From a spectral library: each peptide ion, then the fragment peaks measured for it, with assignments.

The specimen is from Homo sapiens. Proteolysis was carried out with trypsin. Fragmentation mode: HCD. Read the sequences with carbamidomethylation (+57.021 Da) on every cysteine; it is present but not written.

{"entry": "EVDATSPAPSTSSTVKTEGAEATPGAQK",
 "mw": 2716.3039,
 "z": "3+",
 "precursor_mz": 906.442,
 "mz": [187.071, 197.633, 201.123, 211.107, 217.083, 229.117, 232.977, 237.134, 240.135, 242.113, 244.165, 253.491, 256.129, 257.160, 258.108, 258.143, 268.129, 270.108, 275.172, 288.117, 299.062, 314.135, 326.134, 344.144, 354.176, 355.161, 357.137, 359.160, 363.202, 369.175, 397.172, 415.183, 480.206, 482.265, 498.218, 500.282, 523.249, 543.243, 567.240, 585.251, 601.328, 649.657, 660.316, 672.375, 788.387, 881.945, 882.459, 929.467, 951.987, 964.978, 973.982, 1009.505, 1049.019, 1058.028, 1101.531, 1102.050, 1152.065, 1152.581, 1159.553, 1245.590, 1287.650, 1294.576, 1447.696, 1615.761, 1661.805, 1702.840, 1946.948],
 "intensity": [57, 32, 463, 263, 35, 64, 27, 40, 34, 43, 46, 33, 59, 39, 47, 39, 48, 232, 64, 71, 34, 31, 419, 183, 181, 37, 49, 35, 31, 152, 78, 53, 61, 42, 140, 999, 34, 39, 132, 132, 139, 71, 55, 62, 41, 66, 59, 182, 38, 138, 644, 74, 61, 620, 254, 234, 47, 60, 266, 61, 259, 45, 131, 67, 49, 46, 129],
 "ion": ["internal DA", "", "a2", "b2-H2O", "", "b2", "", "", "", "", "", "", "internal SPA", "y2-H2O", "internal EGA", "y2-NH3", "", "internal DAT-H2O", "y2", "internal DAT", "", "", "b3-H2O", "b3", "internal PGAQ", "", "", "", "", "", "b4-H2O", "b4", "", "", "b5-H2O", "y5", "", "", "", "b6-H2O", "y6", "", "", "", "", "y18^2+", "", "y10", "", "y20-H2O^2+", "y20^2+", "y21^2+", "y22-H2O^2+", "y22^2+", "y23^2+", "", "y24^2+", "", "y12", "", "y13", "", "", "", "", "", "y20"]}
How sure: 0.99

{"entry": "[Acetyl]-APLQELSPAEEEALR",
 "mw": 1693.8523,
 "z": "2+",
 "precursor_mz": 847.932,
 "mz": [175.118, 183.149, 211.108, 211.143, 227.402, 228.170, 240.098, 241.081, 242.149, 258.107, 263.137, 288.202, 324.190, 339.202, 353.181, 359.238, 371.193, 376.148, 423.188, 440.248, 441.198, 457.731, 458.228, 459.440, 461.235, 468.244, 488.282, 492.238, 520.239, 553.333, 564.310, 581.331, 582.311, 590.275, 599.332, 617.323, 649.322, 650.347, 668.358, 677.332, 686.335, 694.373, 713.957, 746.365, 768.208, 782.403, 791.406, 817.395, 914.456, 983.477, 1001.488, 1100.525, 1114.575, 1114.817, 1225.595, 1243.614, 1354.645, 1371.673],
 "intensity": [56, 132, 147, 102, 10, 20, 11, 11, 20, 86, 11, 12, 63, 507, 13, 65, 82, 12, 15, 49, 17, 21, 43, 11, 19, 657, 62, 13, 13, 72, 16, 166, 22, 19, 12, 70, 13, 51, 187, 115, 17, 16, 14, 45, 13, 61, 208, 27, 999, 21, 943, 17, 400, 19, 18, 301, 50, 139],
 "ion": ["y1", "internal PL-CO", "b2", "internal PL", "", "", "internal QE-H2O", "", "internal LQ", "internal QE", "", "y2", "b3", "internal PLQ", "internal LQE-H2O", "y3", "internal LQE", "", "", "", "", "y8^2+", "", "", "", "internal PLQE", "y4", "y9-H2O^2+", "", "", "", "internal PLQEL", "", "", "", "y5", "", "", "internal PLQELS", "y12-H2O^2+", "y12^2+", "b6", "", "y6", "", "y14-H2O^2+", "y14^2+", "y7", "y8", "y9-H2O", "y9", "", "y10", "", "y11-H2O", "y11", "y12-NH3", "y12"]}
How sure: 0.99

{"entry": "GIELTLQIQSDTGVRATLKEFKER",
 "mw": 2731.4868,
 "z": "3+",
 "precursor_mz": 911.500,
 "mz": [143.118, 171.113, 175.119, 187.144, 197.129, 199.181, 211.181, 215.140, 225.124, 227.140, 235.120, 237.124, 239.175, 242.114, 242.150, 243.134, 253.131, 254.151, 272.161, 279.135, 282.145, 300.156, 308.161, 310.212, 311.197, 322.213, 326.171, 343.198, 344.180, 350.208, 355.162, 356.181, 356.219, 365.183, 367.235, 368.218, 383.193, 385.244, 393.250, 394.236, 395.231, 401.203, 411.261, 413.241, 421.246, 439.257, 468.294, 469.268, 478.267, 479.251, 486.295, 496.278, 514.289, 564.344, 579.327, 597.285, 609.362, 624.338, 627.374, 639.371, 697.046, 708.369, 710.374, 717.419, 737.422, 745.926, 758.937, 759.431, 767.940, 816.944, 825.455, 836.469, 868.971, 915.482, 923.995, 924.491, 933.000, 949.555, 980.536, 981.032, 989.542, 1036.063, 1036.549, 1044.569, 1045.062, 1050.592, 1053.573, 1092.592, 1101.106, 1101.607, 1110.113, 1121.633, 1138.623, 1151.641, 1152.127, 1160.637, 1208.673, 1217.184, 1272.700, 1281.713],
 "intensity": [639, 450, 213, 80, 100, 38, 48, 161, 108, 41, 42, 64, 38, 38, 98, 118, 33, 68, 55, 67, 35, 360, 88, 41, 38, 56, 159, 48, 42, 45, 32, 38, 33, 36, 73, 63, 158, 55, 68, 36, 42, 70, 44, 121, 41, 59, 39, 47, 48, 43, 51, 201, 131, 46, 209, 73, 124, 41, 48, 57, 45, 63, 40, 71, 58, 45, 42, 107, 999, 33, 74, 39, 314, 42, 166, 268, 559, 32, 56, 95, 872, 54, 86, 156, 532, 34, 704, 55, 46, 99, 653, 85, 38, 56, 109, 653, 64, 194, 39, 86],
 "ion": ["a2", "b2", "y1", "internal LT-CO", "internal LT-H2O", "", "", "internal LT", "internal IE-H2O", "", "", "", "", "", "internal LQ", "internal IE", "", "", "a3", "", "b3-H2O", "b3", "", "", "", "", "internal ELT-H2O", "internal TLQ", "internal ELT", "", "", "", "internal IEL", "", "", "", "", "a4", "", "", "b4-H2O", "", "", "b4", "", "", "", "", "", "", "a5", "b5-H2O", "b5", "", "y4", "", "b6-H2O", "", "b6", "y10^2+", "", "y5", "", "y12^2+", "b7-H2O", "", "y13-H2O^2+", "y13-NH3^2+", "y13^2+", "y14-NH3^2+", "y14^2+", "y6", "y15^2+", "", "y16-H2O^2+", "y16-NH3^2+", "y16^2+", "y7", "y17-H2O^2+", "y17-NH3^2+", "y17^2+", "", "", "y18-H2O^2+", "y18-NH3^2+", "y8", "y18^2+", "", "y19-H2O^2+", "y19-NH3^2+", "y19^2+", "y9", "", "y20-H2O^2+", "y20-NH3^2+", "y20^2+", "y21-NH3^2+", "y21^2+", "y22-H2O^2+", "y22^2+"]}
How sure: 0.99